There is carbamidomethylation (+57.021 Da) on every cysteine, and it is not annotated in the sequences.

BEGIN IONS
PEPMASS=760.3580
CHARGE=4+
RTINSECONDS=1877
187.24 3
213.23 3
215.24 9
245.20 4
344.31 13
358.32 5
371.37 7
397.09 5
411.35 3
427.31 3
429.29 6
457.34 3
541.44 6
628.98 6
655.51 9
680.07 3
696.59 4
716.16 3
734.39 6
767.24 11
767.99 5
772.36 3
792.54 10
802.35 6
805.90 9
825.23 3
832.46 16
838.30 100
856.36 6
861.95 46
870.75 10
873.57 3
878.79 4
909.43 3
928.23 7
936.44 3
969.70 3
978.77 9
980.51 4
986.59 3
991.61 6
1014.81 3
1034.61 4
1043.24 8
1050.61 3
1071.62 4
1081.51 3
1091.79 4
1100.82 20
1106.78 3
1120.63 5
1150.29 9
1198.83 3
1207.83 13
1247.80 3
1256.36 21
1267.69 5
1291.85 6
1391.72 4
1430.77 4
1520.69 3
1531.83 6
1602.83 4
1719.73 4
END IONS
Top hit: VDEIAPDVDETDHATYFEQAHNGIPVR
Match probability: 99%
Modified residues: none
Chemical formula: C132H196N36O47
Monoisotopic mass: 3037.4054 Da
Precursor mass error: -0.8 ppm
Matched intensity: 40%
Bonds covered: 21 of 26
Order not fixed by the main ion series: V1-D2, Q19-A20, G23-I24, P25-R27
Assigned peaks: {"1256.36": "y_22++", "1100.82": "y_19++", "344.31": "b_3", "1207.83": "y_21++", "870.75": "y_15++", "792.54": "y_7", "1150.29": "y_20++", "655.51": "y_6", "215.24": "b_2", "978.77": "y_17++", "1043.24": "y_18++", "928.23": "y_16++", "371.37": "y_3", "429.29": "a_4", "541.44": "y_5", "991.61": "y_9", "1291.85": "y_23++", "1531.83": "y_13", "1120.63": "y_10", "1267.69": "y_11", "1430.77": "y_12", "1602.83": "y_14", "457.34": "b_4", "716.16": "y_12++", "969.70": "y_17-H2O++", "187.24": "a_2"}

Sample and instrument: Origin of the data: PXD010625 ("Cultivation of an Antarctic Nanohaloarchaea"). The digest was prepared with trypsin. Tandem mass spectra were obtained on Orbitrap Fusion Lumos. Fragment m/z values are accurate only to about 0.5.